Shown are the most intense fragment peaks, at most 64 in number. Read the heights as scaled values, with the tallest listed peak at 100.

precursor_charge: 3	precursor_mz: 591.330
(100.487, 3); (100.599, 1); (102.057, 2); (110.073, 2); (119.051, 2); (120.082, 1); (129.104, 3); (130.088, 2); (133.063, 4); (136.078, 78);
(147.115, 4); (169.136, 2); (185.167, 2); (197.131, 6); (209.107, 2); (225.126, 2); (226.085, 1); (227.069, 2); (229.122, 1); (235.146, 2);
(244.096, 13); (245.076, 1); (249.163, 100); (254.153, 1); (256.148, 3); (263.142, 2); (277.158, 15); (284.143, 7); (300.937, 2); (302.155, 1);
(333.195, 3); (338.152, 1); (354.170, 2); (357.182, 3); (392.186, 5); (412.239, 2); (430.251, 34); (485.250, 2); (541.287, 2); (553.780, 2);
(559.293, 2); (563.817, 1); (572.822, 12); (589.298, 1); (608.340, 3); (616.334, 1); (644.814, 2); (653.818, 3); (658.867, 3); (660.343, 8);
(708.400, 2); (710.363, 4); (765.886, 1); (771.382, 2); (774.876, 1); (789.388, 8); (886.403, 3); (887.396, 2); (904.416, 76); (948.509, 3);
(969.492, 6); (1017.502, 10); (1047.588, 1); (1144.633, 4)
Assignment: DQLVTAPVGTSLKDAEK
Chance of being right: 0.90
Mods: none
Molecular formula: C76H130N20O28
Bond coverage: 8 of 16
Taxon: Carnobacterium maltaromaticum
Precursor neutral mass: 1770.968 Da
Order not shown by the fragments: D1-Q2, G9-E16
Fragment matches:
  102.057 imm. E
  129.104 y1-H2O
  130.088 y1-NH3
  147.115 y1
  226.085 b2-H2O
  227.069 b2-NH3
  244.096 b2
  357.182 b3
  563.817 y11-H2O++
  572.822 y11++
  608.340 y12++
  658.867 y13++
  708.400 y14++
  948.509 y9
  1047.588 y10
  1144.633 y11

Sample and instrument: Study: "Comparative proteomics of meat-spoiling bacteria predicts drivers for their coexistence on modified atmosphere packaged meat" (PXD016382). The sample: material: bacterial cells; medium: meat simulation medium; time: exponential growth phase. Proteins were cut into peptides with trypsin. Setup: Q Exactive HF-X, HCD.